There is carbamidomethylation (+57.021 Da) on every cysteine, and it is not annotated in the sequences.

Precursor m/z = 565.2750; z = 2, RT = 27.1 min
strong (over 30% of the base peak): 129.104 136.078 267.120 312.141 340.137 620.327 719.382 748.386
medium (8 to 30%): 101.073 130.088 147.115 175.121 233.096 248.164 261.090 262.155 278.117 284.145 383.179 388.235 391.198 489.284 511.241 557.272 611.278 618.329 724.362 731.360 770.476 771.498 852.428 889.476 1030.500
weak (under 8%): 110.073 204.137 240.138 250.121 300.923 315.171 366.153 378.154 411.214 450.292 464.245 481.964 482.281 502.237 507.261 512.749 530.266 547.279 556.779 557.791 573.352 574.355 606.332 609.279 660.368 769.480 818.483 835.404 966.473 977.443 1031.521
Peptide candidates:
1) YNQLM(+15.99)TDTK, probability 90%
Modified residues: oxidation on M5
Chemical formula: C47H76N12O18S
Theoretical neutral mass: 1128.5121 Da
Share of listed intensity explained: 30%
Bonds covered: 7 of 8
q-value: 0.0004
Measured neutral mass: 1128.535 Da
Order taken from the database: T6-D7
Peak identities: y1 147.115; y2 248.164; y4 464.245; y5 611.278; y6 724.362; y7 852.428; y8 966.473; b2 278.117; y1-H2O 129.104; y1-NH3 130.088; y5-CH4SO 547.279; y6-CH4SO 660.368; y7-NH3 835.404; b2-NH3 261.090; b4-NH3 502.237; a2 250.121; imm Q 101.073; imm Y 136.078

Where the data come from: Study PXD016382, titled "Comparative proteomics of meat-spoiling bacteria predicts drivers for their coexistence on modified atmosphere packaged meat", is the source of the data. Experimental condition: material: bacterial cells; medium: meat simulation medium; time: exponential growth phase. Proteolysis: trypsin. Acquisition details: instrument Q Exactive HF-X, fragmentation HCD.